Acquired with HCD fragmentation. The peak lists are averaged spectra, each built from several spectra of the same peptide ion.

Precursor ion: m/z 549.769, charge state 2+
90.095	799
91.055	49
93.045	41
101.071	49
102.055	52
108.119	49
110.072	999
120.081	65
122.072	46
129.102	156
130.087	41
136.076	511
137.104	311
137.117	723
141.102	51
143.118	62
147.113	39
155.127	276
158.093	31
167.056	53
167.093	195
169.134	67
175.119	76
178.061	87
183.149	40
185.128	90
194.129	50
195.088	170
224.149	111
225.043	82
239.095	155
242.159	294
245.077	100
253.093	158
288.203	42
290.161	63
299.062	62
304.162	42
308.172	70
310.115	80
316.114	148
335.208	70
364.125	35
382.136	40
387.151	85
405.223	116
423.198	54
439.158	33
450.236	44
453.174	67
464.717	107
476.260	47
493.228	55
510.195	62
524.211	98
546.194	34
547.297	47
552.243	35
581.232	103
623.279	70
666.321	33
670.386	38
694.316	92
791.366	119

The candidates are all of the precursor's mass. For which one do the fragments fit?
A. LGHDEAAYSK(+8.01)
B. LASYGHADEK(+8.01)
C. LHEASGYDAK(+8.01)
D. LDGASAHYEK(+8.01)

A fits best.

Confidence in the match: 0.99
Ions assigned: {"102.06": "immonium E", "110.07": "immonium H", "136.08": "immonium Y", "137.12": "y1-H2O", "143.12": "a2", "155.13": "y1", "224.15": "y2-H2O", "242.16": "y2", "290.16": "b3-H2O", "308.17": "b3", "310.12": "int. GHD", "316.11": "int. DEA", "364.13": "int. HDE-H2O", "382.14": "int. HDE", "387.15": "int. DEAA", "405.22": "y3", "423.20": "b4", "439.16": "int. GHDE", "453.17": "int. HDEA", "464.72": "y8^2", "476.26": "y4", "493.23": "y9^2", "547.30": "y5", "552.24": "b5", "623.28": "b6", "666.32": "a7", "694.32": "b7", "791.37": "y7"}